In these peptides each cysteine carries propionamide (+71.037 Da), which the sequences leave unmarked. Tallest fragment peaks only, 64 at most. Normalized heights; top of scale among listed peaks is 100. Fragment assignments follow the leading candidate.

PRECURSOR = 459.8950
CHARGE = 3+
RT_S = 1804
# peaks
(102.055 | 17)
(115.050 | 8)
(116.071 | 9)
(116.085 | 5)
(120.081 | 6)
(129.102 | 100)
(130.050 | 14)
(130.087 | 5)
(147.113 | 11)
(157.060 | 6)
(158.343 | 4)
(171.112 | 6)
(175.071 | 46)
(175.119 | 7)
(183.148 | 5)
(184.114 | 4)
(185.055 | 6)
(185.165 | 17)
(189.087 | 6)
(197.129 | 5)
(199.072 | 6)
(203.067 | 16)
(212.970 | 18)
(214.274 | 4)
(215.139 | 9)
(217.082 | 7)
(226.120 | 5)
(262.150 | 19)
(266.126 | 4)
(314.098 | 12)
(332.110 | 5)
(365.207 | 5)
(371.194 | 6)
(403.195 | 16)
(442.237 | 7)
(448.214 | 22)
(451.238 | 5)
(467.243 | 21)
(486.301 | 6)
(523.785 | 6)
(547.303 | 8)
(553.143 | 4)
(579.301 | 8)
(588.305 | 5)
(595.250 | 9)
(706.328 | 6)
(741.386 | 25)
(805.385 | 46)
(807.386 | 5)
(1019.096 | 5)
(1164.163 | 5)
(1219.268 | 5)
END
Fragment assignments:
102.055 → immonium E
175.071 → a2
175.119 → y1
185.055 → b2-H2O
203.067 → b2
262.150 → y2
314.098 → b3-H2O
332.110 → b3
403.195 → y7++
448.214 → y4
467.243 → y8++
523.785 → y9++
579.301 → y10-H2O++
588.305 → y10++
595.250 → y5
741.386 → y7-CH4SO
805.385 → y7
Suggested sequence: DSELKPLM(+15.99)GESR - confident
Modifications: oxidation on M8 | Calculated monoisotopic mass: 1376.6606 Da | Intensity explained: 46% | Cleavages seen: 8 of 11 | Protein: Vacuolar protein sorting 13 homolog C (VPS13C, E1BPX1) | Position in protein: 1568-1579 | Residues whose order the peaks leave open: D1-S2, P6-L7, G9-E10

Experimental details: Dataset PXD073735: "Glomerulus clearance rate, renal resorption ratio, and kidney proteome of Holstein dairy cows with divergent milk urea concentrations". The sample under study is from Bos taurus. The sample: strain: German Holstein; material: kidney cortex and medulla; medium: total mixed ration, 15% crude protein. Proteins were subjected to digestion with trypsin. Acquired on Q Exactive HF.